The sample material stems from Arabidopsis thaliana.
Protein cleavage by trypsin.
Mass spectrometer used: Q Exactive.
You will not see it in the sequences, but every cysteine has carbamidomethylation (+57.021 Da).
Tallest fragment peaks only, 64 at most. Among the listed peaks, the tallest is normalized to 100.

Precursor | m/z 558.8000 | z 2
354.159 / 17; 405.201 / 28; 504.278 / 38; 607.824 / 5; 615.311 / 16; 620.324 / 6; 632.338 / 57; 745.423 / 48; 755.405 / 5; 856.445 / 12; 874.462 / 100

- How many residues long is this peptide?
  A total of 9 residues.

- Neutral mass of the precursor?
  Taking the proton mass 1.00728 off the m/z and then multiplying by 2 gives 1115.585 Da.

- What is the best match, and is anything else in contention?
    EIELQVTER (secure, 99%)

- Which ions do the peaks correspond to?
  504.278 is y(4) | 615.311 is y(5)-NH3 | 632.338 is y(5) | 745.423 is y(6) | 856.445 is y(7)-H2O | 874.462 is y(7)

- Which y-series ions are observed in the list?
  y4, y5, y6 and y7.

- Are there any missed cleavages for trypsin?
  No site was missed.

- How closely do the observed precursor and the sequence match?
  We calculate m/z 558.7984, so the error is +2.9 ppm.

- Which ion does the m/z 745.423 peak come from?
  The m/z 745.423 peak is y(6), meaning the last 6 residues (LQVTER), charge 1+.